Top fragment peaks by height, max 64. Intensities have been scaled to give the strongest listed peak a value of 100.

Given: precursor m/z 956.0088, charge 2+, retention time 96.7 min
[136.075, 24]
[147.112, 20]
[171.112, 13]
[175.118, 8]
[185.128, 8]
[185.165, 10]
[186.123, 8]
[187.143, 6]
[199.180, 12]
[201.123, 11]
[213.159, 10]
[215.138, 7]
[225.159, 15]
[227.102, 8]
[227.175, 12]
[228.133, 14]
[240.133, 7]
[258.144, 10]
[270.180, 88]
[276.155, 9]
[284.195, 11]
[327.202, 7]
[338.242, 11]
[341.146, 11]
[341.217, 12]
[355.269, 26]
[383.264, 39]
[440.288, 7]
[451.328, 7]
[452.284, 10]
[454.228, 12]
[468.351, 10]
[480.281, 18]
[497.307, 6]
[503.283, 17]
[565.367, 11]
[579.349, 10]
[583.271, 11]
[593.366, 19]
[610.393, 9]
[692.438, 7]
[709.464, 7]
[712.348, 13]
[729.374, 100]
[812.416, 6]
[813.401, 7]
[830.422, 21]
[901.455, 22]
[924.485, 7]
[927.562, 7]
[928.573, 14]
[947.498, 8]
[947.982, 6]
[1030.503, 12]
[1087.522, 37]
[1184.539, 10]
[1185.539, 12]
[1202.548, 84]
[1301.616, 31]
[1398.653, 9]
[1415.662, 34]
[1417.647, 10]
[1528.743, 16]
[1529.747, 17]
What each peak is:
mz,ion
147.112,y1
276.155,y2
503.283,y4
729.374,y6
830.422,y7
901.455,y8
1030.503,y9
1087.522,y10
1202.548,y11
1301.616,y12
1415.662,y13
1528.743,y14
171.112,b2
270.180,b3
383.264,b4
610.393,b6
709.464,b7
258.144,y2-H2O
712.348,y6-NH3
812.416,y7-H2O
813.401,y7-NH3
1184.539,y11-H2O
593.366,b6-NH3
692.438,b7-NH3
355.269,a4
947.498,prec-NH3++
185.165,internal VL-CO
199.180,internal LL-CO
213.159,internal VL
227.102,internal PE
227.175,internal LL
228.133,internal LN
327.202,internal LNV
341.146,internal PEN
341.217,internal LLN
440.288,internal VLLN
454.228,internal PENI
583.271,internal PENIE
1185.539,y11-H2O M+1
1529.747,y14 M+1
Best match: IGVLLNVN(deam)GEATPENIEK - almost certain
Molecular formula: C83H139N21O30
Precursor error: +1.8 ppm
Explained intensity: 77%
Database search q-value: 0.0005
Neutral mass: 1910.003 Da
Residues whose order the peaks leave open: I1-G2, P13-E14, N15-I16

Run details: Proteins were digested with trypsin. These are HCD spectra acquired on Q Exactive Plus.